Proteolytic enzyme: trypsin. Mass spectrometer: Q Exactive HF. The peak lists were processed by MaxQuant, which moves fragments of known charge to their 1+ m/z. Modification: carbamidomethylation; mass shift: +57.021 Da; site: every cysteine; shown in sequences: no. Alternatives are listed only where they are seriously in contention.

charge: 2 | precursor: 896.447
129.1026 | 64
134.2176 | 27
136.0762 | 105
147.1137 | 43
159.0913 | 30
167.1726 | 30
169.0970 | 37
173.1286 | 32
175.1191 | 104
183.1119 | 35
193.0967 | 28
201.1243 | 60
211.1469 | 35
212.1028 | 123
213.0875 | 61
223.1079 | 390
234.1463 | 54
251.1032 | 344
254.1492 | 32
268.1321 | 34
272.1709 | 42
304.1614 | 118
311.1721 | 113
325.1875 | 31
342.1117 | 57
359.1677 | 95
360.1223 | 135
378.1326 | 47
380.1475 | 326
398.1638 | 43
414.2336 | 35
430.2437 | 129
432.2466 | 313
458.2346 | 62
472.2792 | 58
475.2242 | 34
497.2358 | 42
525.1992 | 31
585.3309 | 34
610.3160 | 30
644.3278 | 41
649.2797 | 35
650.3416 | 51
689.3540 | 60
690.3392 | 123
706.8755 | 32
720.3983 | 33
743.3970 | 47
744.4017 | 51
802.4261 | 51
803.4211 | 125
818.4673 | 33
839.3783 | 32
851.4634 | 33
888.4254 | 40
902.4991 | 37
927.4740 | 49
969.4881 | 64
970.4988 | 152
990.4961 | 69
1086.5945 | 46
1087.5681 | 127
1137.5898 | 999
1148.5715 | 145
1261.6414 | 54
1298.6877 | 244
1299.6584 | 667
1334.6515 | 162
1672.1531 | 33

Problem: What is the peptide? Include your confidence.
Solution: FPNVWSAGDVSSLPTSK - 0.99

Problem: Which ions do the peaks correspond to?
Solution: 129.1026: y1-H2O, 147.1137: y1, 159.0913: immonium W, 234.1463: y2, 359.1677: b3, 414.2336: y4-H2O, 430.2437: a4, 432.2466: y4, 458.2346: b4, 644.3278: b5, 818.4673: y8, 990.4961: y10, 1148.5715: y12, 1334.6515: y13